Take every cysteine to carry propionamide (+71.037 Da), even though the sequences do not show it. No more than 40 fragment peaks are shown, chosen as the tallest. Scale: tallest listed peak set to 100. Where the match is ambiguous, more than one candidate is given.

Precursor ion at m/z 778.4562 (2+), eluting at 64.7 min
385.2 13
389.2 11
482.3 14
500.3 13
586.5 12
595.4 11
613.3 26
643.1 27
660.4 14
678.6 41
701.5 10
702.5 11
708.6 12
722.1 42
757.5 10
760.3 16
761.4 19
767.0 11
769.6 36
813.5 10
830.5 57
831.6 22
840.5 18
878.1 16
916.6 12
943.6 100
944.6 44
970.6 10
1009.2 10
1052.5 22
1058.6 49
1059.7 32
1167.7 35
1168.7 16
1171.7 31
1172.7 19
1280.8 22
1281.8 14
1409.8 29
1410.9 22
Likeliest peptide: ISALLDIGLRDLEK 0.99
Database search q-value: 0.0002; Order taken from the database: G8-L9, R10-D11
Marked peaks: 943.6 = y8+; 830.5 = y7+; 1058.6 = y9+; 944.6 = y8+ isotope; 722.1 = y13++; 678.6 = y12++; 769.6 = parent-H2O++; 1167.7 = b11+; 1059.7 = y9+ isotope; 1171.7 = y10+; 1409.8 = b13+; 643.1 = y11++; 613.3 = b6+; 1280.8 = b12+; 1410.9 = b13+ isotope; 831.6 = y7+ isotope; 1172.7 = y10+ isotope; 1168.7 = b11+ isotope; 660.4 = y5+; 1281.8 = b12+ isotope; 385.2 = b4+; 586.5 = y10++; 595.4 = b6-H2O+; 389.2 = y3+; 813.5 = y7-NH3+

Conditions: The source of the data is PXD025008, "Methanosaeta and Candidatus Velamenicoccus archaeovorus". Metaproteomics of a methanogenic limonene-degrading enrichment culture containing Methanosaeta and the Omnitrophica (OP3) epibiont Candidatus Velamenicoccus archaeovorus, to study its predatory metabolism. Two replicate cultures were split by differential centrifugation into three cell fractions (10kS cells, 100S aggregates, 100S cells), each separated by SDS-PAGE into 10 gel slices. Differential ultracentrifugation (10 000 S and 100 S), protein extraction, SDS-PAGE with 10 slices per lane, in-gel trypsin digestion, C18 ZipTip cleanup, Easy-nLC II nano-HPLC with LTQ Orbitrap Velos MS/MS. Conditions of this sample: run type: fraction series; organism: Methanosaeta and Candidatus Velamenicoccus archaeovorus (enrichment culture); material: cells; medium: methanogenic medium with limonene as carbon source; extract: 10 000 S pellet (10kS cells); fraction: gel slice 02. Protease for the digest: trypsin. The measurements used LTQ Orbitrap Velos as the mass spectrometer and CID for fragmentation. Fragment masses are of low resolution, good to about 0.5 m/z.